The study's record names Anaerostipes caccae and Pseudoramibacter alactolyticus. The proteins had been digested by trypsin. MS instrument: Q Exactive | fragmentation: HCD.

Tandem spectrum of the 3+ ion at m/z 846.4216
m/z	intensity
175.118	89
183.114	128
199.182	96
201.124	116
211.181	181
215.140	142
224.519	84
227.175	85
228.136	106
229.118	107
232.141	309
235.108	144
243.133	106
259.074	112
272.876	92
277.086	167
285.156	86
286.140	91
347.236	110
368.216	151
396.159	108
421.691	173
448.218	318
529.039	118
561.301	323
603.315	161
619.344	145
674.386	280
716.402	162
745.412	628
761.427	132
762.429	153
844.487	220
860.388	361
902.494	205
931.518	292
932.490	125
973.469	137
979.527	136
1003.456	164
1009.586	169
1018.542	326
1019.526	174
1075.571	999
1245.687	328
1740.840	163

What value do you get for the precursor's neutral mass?
2536.243 Da. Working: subtract the proton mass 1.00728 from the m/z, then multiply by 3.

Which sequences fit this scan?
1. EM[Oxidation]LNPTSAIMGMGLGSSVALITDGR (confident, 99%)

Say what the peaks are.
175.12: y1; 199.18: int(LI-CO); 215.14: int(IT); 227.18: int(LI); 228.14: int(LN); 232.14: y2; 259.07: b2-H2O; 277.09: b2; 286.14: int(PTS); 448.22: y4; 561.30: y5; 674.39: y6; 745.41: y7; 844.49: y8; 860.39: b8; 931.52: y9; 973.47: b9; 1018.54: y10; 1075.57: y11; 1245.69: y13